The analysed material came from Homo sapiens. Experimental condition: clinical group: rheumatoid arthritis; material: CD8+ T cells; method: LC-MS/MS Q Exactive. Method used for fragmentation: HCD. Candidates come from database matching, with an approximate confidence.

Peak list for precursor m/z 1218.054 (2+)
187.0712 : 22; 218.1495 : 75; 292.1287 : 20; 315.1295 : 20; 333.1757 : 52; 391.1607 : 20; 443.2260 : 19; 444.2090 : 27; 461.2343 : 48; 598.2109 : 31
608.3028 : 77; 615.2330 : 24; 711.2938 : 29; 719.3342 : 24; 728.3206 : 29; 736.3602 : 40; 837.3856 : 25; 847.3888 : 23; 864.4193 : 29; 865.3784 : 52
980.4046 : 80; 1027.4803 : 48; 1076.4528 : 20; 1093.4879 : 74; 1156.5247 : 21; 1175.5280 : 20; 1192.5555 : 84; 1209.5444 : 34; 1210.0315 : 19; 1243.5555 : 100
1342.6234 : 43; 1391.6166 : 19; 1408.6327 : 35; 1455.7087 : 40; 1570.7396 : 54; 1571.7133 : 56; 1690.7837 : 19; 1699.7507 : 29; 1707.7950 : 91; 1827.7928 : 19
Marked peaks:
218.1495 y2 +AK
333.1757 y3 +D
461.2343 y4 +Q
608.3028 y5 +F
736.3602 y6 +Q
864.4193 y7 +Q
1027.4803 y8 +Y
1156.5247 y9 +E
1243.5555 y10 +S
1342.6234 y11 +V
1455.7087 y12 +L
1570.7396 y13 +D
1707.7950 y14 +H
187.0712 b2 +GE
615.2330 b6
728.3206 b7 +I
865.3784 b8 +H
980.4046 b9 +D
1093.4879 b10 +L
1192.5555 b11 +V
1408.6327 b13 +SE
1699.7507 b15 +YQ
443.2260 y4-H2O
444.2090 y4-NH3
719.3342 y6-NH3
847.3888 y7-NH3
598.2109 b6-NH3
711.2938 b7-NH3
1076.4528 b10-NH3
1175.5280 b11-NH3
1391.6166 b13-NH3
837.3856 a8
1209.5444 precursor-NH3^2
292.1287 int. YQ
315.1295 int. AEN
391.1607 int. FQD
Proposed peptide: GEAENNIHDLVSEYQQFQDAK
Match confidence: 99%
Modified residues: none | Theoretical neutral mass: 2434.1037 Da | Bond coverage: 15 of 20 | Protein: Tubulin beta-1 chain (TUBB1, Q9H4B7) | Position in protein: 409-429 | Observed mass: 2434.093 Da